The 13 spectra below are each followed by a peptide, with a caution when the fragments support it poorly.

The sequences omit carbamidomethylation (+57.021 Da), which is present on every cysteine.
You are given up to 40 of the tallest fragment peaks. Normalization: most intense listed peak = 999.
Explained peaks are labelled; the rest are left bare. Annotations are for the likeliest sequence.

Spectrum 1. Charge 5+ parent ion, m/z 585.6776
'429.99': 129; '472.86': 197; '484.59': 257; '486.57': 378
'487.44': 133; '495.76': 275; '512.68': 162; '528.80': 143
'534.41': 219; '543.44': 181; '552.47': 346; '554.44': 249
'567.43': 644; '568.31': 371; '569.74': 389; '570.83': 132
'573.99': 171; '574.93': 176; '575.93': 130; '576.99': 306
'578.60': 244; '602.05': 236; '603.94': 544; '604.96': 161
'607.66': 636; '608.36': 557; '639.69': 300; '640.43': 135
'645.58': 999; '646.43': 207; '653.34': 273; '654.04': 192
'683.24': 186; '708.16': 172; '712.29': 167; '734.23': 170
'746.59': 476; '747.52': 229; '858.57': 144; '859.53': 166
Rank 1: not identified

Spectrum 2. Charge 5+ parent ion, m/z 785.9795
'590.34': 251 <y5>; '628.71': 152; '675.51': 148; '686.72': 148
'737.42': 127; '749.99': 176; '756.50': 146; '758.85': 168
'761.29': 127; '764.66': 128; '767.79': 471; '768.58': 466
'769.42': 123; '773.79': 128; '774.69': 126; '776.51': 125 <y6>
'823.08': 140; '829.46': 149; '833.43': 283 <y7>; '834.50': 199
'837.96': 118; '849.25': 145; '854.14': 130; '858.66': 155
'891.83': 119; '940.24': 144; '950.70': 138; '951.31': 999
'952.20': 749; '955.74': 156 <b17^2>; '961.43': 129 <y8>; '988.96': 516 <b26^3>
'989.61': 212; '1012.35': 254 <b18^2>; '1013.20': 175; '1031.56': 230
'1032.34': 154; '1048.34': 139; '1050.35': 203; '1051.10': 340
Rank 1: RITRPTDVPDSGLLCDLLWADPDKDIQGWGENDR picked at isotope +2
ID confidence: very likely, 85%

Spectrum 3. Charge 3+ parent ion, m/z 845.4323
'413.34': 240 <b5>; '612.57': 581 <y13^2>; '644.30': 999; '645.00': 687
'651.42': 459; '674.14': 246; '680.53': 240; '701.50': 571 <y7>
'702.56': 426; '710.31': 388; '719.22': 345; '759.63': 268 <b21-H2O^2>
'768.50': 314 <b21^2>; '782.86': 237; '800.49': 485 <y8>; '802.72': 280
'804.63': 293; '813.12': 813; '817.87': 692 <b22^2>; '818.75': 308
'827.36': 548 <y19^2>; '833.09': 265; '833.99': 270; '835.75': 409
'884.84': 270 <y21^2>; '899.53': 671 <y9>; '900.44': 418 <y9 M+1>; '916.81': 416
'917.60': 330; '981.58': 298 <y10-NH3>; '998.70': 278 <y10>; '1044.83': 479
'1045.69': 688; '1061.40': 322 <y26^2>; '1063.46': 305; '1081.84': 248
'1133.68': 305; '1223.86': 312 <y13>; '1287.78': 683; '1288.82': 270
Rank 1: KAAAAPAAGGGGGGGGSDPGAVVVPAAVSEK picked at isotope +1
ID confidence: very likely, 90%

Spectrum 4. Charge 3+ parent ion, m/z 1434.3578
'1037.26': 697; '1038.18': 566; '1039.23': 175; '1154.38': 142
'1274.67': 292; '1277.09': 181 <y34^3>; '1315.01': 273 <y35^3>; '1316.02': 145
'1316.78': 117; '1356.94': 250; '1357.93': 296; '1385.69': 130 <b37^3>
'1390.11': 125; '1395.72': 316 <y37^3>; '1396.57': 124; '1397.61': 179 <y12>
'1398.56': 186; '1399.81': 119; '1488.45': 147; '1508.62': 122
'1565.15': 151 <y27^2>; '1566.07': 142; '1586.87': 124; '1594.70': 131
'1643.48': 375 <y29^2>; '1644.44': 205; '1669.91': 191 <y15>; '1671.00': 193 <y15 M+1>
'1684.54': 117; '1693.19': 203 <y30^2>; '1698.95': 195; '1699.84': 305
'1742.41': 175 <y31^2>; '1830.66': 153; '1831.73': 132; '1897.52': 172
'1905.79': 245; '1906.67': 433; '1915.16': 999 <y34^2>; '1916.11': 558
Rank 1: DKDIPTFVVGVN(+0.98)EGDYKHEYPIISNASCTTNCLAPFVK picked at isotope +1
ID confidence: long shot, 35%
Not ruled out: DKDIPTFVVGVNEGDYKHEYPIISN(+0.98)ASCTTNCLAPFVK picked at isotope +1 (long shot, 15%); DKDIPTFVVGVNEGDYKHEYPIISNASCTTN(+0.98)CLAPFVK picked at isotope +1 (long shot, 15%)

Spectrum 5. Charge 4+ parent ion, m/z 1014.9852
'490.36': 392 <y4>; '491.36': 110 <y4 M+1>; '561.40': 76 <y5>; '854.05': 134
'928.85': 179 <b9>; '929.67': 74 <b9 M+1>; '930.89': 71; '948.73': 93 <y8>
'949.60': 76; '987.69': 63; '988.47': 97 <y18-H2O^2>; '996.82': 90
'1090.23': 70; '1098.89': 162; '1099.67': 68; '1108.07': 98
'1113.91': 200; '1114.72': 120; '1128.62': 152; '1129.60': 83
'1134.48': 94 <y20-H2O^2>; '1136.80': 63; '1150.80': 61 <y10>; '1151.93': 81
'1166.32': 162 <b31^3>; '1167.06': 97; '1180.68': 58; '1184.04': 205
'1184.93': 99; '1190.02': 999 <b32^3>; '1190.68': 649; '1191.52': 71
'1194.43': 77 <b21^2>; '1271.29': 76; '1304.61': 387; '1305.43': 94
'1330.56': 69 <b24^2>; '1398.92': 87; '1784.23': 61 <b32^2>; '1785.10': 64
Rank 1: DIPTFVVGVNEGDYKHEYPIISNASCTTNCLAPFVK picked at isotope +1
ID confidence: long shot, 35%
Not ruled out: DIPTFVVGVN(+0.98)EGDYKHEYPIISNASCTTNCLAPFVK (long shot, 25%); DIPTFVVGVNEGDYKHEYPIISNASCTTN(+0.98)CLAPFVK (long shot, 5%); DIPTFVVGVNEGDYKHEYPIISN(+0.98)ASCTTNCLAPFVK (long shot, 5%)

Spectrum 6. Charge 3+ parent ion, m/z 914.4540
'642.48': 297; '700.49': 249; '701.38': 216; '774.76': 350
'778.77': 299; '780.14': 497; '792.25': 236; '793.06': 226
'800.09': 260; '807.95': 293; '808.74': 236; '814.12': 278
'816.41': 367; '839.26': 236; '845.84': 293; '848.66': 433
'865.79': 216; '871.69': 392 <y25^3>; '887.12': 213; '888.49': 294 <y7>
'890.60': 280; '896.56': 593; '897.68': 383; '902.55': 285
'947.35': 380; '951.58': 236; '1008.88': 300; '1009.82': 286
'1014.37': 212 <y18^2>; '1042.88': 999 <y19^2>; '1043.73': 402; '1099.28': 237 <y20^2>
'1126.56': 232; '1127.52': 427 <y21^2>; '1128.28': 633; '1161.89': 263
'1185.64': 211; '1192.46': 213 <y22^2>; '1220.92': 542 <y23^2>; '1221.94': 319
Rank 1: GAATGEGLGNAFLSHIAAVDGIFHVCR picked at isotope +1
ID confidence: very likely, 90%

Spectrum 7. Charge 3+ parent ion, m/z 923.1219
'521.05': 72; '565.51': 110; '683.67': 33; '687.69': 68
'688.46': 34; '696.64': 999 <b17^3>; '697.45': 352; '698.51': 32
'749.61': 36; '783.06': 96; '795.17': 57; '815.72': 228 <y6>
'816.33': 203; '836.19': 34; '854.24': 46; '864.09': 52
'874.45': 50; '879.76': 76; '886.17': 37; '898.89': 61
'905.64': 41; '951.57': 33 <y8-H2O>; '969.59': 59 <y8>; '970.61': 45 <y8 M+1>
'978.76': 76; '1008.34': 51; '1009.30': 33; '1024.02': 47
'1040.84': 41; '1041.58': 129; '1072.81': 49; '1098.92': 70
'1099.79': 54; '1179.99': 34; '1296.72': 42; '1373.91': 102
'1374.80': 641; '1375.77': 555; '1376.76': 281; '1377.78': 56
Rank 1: EFFTDRWHYTIIDAPGHRDFIK picked at isotope +3
ID confidence: toss-up, 40%

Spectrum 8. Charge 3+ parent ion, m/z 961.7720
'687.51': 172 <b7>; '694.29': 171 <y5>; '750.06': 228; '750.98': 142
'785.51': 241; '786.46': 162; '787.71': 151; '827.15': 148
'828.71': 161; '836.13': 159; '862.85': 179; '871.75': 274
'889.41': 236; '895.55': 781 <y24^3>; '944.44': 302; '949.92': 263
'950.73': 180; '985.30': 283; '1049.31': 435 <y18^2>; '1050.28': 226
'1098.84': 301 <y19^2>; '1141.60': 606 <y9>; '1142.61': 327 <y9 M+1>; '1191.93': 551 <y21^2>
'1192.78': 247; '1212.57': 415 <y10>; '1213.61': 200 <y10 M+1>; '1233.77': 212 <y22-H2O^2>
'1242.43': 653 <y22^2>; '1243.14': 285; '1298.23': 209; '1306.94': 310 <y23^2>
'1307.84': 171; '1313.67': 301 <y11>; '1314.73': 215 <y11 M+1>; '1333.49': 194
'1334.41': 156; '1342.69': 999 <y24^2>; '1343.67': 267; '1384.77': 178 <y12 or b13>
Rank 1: AQAETGEVKGHYLN(+0.98)ATAGTCEEMMKR
ID confidence: likely, 65%
Not ruled out: AQAETGEVKGHYLNATAGTCEEMMKR picked at isotope +1 (long shot, 10%)

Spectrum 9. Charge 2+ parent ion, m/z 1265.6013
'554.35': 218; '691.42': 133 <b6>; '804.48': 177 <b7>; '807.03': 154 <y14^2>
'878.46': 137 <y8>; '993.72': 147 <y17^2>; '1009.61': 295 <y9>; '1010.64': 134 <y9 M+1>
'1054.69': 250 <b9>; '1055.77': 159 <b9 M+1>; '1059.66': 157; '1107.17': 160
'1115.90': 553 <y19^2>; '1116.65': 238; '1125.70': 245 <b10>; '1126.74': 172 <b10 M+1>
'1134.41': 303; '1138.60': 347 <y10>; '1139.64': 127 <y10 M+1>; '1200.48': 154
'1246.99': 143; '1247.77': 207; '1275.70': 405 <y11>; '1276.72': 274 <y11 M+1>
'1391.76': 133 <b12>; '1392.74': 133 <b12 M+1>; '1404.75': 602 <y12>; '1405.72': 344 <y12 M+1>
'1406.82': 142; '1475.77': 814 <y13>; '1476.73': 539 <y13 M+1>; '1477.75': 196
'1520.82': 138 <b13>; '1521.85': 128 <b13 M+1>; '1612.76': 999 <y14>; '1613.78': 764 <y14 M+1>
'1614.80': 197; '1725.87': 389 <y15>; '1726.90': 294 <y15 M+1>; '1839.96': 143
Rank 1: ALDIMFLLHAEHEMNCSTAAVR picked at isotope +1
ID confidence: near certain, 99%

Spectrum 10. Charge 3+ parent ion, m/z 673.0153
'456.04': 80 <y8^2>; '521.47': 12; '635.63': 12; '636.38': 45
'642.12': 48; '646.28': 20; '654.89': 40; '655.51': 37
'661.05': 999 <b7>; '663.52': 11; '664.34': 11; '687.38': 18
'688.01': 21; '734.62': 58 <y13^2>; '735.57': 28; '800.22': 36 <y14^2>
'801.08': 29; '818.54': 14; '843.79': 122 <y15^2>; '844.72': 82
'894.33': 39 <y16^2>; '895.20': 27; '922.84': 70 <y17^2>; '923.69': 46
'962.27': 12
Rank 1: GNGTSMISLIMPPKDQVAR picked at isotope +2
ID confidence: very likely, 85%

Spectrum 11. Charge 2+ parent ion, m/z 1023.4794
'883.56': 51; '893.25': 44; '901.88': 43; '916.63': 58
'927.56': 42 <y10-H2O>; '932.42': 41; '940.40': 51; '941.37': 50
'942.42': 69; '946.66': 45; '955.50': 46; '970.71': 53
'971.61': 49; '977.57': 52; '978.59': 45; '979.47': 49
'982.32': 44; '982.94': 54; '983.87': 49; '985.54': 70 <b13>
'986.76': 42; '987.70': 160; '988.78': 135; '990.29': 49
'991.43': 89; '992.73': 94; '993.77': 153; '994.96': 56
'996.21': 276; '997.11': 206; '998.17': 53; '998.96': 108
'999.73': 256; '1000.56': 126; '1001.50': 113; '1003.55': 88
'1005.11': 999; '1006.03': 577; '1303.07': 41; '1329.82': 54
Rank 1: MAAAAAGGGGGGRDN(+0.98)DGLGRAGGK picked at isotope +1
ID confidence: long shot, 35%
Not ruled out: MAAAAAGGGGGGRDNDGLGRAGGK picked at isotope +2 (long shot, 10%)

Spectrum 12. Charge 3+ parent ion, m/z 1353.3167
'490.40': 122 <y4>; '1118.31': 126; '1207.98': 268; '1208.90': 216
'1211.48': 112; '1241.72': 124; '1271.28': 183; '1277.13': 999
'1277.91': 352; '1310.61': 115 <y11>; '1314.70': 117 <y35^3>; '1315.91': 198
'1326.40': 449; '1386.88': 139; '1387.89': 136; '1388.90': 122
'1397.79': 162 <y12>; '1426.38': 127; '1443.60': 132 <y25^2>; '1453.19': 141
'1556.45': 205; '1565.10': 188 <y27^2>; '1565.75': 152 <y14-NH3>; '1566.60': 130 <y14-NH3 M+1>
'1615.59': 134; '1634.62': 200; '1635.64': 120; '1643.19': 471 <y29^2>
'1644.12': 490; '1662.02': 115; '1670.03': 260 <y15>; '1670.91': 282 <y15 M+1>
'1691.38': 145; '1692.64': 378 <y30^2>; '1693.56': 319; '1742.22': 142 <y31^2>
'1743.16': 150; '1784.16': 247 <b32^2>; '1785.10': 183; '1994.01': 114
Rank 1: DIPTFVVGVNEGDYKHEYPIISNASCTTNCLAPFVK picked at isotope +2
ID confidence: long shot, 35%
Not ruled out: DIPTFVVGVNEGDYKHEYPIISN(+0.98)ASCTTNCLAPFVK picked at isotope +1 (long shot, 30%); DIPTFVVGVN(+0.98)EGDYKHEYPIISNASCTTNCLAPFVK picked at isotope +1 (long shot, 20%)

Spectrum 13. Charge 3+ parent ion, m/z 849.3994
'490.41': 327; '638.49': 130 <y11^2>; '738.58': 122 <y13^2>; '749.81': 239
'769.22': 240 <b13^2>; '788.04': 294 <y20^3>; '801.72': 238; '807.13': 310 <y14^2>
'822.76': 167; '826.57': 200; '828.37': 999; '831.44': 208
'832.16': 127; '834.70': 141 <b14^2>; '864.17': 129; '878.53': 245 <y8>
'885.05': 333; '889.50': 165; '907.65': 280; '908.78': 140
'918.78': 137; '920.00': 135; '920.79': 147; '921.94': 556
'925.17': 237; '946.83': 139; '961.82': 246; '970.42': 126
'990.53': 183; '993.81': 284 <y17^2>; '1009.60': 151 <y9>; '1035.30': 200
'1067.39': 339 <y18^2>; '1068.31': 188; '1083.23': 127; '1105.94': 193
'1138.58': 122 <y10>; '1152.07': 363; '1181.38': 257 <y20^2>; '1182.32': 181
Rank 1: ALDIM(+15.99)FLLHAEHEMNCSTAAVR picked at isotope +1
ID confidence: very likely, 90%

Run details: Sample origin: Chlamydomonas reinhardtii. The sample: run type: fraction series; strain: UTEX 2337 (cell wall-less); material: whole cells; extract: nuclear extract (CelLytic PN kit); method: size exclusion fractionation (BioSep-SEC-s4000), Orbitrap Fusion; fraction: 34. Cleavage enzyme: trypsin. Fragment masses are of low resolution, good to about 0.5 m/z.